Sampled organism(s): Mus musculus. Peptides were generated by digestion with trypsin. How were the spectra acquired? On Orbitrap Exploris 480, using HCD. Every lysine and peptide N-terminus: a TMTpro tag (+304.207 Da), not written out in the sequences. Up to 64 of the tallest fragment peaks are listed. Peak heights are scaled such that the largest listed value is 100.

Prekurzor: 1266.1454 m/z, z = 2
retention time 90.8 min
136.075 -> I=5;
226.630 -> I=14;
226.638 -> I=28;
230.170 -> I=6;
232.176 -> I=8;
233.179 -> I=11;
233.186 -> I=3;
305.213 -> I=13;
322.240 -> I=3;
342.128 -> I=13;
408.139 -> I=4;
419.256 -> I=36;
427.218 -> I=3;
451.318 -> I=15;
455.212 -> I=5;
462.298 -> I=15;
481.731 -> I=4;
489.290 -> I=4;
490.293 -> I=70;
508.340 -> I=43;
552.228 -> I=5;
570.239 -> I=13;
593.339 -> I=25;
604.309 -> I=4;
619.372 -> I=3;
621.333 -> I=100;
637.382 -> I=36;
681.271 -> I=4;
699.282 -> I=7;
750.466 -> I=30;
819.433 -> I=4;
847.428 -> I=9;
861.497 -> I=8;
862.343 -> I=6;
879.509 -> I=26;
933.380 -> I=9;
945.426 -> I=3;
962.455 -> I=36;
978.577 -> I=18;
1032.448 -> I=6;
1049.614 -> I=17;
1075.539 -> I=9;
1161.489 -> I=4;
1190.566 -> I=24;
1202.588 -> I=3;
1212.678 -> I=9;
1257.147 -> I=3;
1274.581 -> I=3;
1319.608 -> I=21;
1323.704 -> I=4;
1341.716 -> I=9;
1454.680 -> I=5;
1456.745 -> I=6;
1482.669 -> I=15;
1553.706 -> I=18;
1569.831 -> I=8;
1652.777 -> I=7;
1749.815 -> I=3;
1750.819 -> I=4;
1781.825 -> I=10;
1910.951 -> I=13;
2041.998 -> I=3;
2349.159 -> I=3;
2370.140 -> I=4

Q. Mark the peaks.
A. 136.08: immonium Y, 305.21: tag ion, 342.13: int PED, 408.14: int DEY, 419.26: b1, 451.32: y1, 455.21: int PEDI, 462.30: a2, 490.29: b2, 508.34: y2, 570.24: int PEDID, 593.34: a3, 604.31: b3-NH3, 619.37: y3-H2O, 621.33: b3, 637.38: y3, 699.28: int PEDIDE, 750.47: y4, 819.43: a5, 847.43: b5, 861.50: y5-H2O, 879.51: y5, 945.43: b6-NH3, 962.46: b6, 978.58: y6, 1049.61: y7, 1075.54: b7, 1190.57: b8, 1212.68: y8, 1257.15: precursor-H2O²⁺, 1319.61: b9, 1323.70: y9-H2O, 1341.72: y9, 1454.68: a10, 1456.75: y10, 1482.67: b10, 1553.71: b11, 1569.83: y11, 1652.78: b12, 1781.83: b13, 1910.95: y14, 2042.00: y15

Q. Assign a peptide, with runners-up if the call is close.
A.
* NAMPEDIDEYAVEIEGK [99%]

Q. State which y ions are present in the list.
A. y1, y2, y3, y4, y5, y6, y7, y8, y9, y10, y11, y14 and y15.

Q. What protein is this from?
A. Titin (Ttn, A2ASS6), residues 13157 to 13173.

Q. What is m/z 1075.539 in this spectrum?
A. It is b7 at m/z 1075.539: the first 7 residues (NAMPEDI), charge 1+.